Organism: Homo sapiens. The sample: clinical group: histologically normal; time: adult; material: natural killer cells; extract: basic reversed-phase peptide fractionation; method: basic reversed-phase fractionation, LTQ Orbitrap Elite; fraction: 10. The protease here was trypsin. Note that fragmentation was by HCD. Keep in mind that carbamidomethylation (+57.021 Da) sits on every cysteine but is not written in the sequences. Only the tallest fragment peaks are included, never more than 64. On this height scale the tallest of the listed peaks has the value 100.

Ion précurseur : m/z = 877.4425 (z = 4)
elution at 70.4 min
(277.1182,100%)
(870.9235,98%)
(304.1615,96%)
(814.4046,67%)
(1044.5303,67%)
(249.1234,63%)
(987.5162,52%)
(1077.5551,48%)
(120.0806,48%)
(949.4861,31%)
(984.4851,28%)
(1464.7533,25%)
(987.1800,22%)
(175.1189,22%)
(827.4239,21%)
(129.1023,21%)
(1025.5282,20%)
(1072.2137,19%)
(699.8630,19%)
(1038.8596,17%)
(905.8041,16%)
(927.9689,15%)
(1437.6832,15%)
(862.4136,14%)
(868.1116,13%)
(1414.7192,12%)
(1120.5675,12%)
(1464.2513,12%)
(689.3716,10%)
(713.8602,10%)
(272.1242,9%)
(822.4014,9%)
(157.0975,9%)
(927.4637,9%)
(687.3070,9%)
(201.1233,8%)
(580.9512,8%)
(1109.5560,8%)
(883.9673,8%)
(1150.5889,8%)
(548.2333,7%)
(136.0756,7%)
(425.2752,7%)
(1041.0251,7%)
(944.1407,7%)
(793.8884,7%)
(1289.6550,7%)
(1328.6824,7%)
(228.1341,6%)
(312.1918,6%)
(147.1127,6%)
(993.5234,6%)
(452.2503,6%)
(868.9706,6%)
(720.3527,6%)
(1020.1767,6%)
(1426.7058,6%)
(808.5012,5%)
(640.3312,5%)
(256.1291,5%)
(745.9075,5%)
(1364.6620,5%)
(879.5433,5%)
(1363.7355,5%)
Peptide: FEVGDIMLIRDHINLPGFSGQNPLRGPNDER (prob. 0.99)
Calculated monoisotopic mass: 3505.7525 Da
Precursor mass error: -3.3 ppm
Bond coverage: 19 of 30
Precursor neutral mass: 3505.741 Da
Fragment matches: 120.0806 -> F immonium, 129.1023 -> internal VG-CO, 157.0975 -> internal VG, 175.1189 -> y(1), 228.1341 -> internal IN, 249.1234 -> a(2), 272.1242 -> internal VGD, 277.1182 -> b(2), 304.1615 -> y(2), 548.2333 -> b(5), 580.9512 -> y(16)^3+, 687.3070 -> y(6), 713.8602 -> b(12)^2+, 720.3527 -> y(13)^2+, 793.8884 -> y(14)^2+, 822.4014 -> y(15)^2+, 827.4239 -> b(14)^2+, 862.4136 -> y(16)-NH3^2+, 868.1116 -> y(23)^3+, 870.9235 -> y(16)^2+, 883.9673 -> b(15)^2+, 905.8041 -> y(24)^3+, 927.4637 -> y(17)^2+, 927.9689 -> y(17)^2+ 13C, 949.4861 -> y(25)^3+, 984.4851 -> y(18)^2+, 987.1800 -> y(26)^3+, 987.5162 -> y(26)^3+ 13C, 1025.5282 -> y(27)^3+, 1041.0251 -> y(19)^2+, 1044.5303 -> y(28)^3+, 1077.5551 -> y(29)^3+, 1109.5560 -> y(20)^2+, 1120.5675 -> y(30)^3+, 1289.6550 -> b(11), 1414.7192 -> y(25)-H2O^2+, 1426.7058 -> b(12)